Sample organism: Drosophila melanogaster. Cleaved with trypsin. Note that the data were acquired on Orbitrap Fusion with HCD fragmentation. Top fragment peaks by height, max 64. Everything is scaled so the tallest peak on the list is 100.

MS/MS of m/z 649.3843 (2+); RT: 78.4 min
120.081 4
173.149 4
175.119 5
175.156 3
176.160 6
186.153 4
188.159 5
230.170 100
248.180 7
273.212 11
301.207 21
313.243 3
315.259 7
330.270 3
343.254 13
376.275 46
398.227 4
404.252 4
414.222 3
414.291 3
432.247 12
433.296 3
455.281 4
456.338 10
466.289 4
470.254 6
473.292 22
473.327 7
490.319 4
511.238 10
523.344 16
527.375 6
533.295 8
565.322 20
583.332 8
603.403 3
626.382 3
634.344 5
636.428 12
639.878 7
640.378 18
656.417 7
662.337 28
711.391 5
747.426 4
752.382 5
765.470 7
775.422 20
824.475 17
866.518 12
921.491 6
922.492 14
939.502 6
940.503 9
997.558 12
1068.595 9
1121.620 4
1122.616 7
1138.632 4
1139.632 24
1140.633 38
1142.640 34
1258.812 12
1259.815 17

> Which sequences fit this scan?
{"(tmt)-AMTELFK(tmt)": "99%"}

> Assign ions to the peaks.
- cleaved tag, 230.170
- y1, 376.275
- b4, 662.337
- b1, 301.207
- b5, 775.422
- prec-18^2+, 640.378
- y2, 523.344
- b6, 922.492
- y3, 636.428
- b2, 432.247
- y5, 866.518
- y6, 997.558
- a1, 273.212
- b3, 533.295
- y4, 765.470
- a4, 634.344
- a2, 404.252
- F immonium, 120.081
- a5, 747.426

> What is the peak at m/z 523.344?
It is y2 at m/z 523.344: the last 2 residues (FK), charge 1+.

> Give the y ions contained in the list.
y1, y2, y3, y4, y5 and y6.

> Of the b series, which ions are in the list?
b1, b2, b3, b4, b5 and b6.

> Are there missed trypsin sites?
The peptide contains none.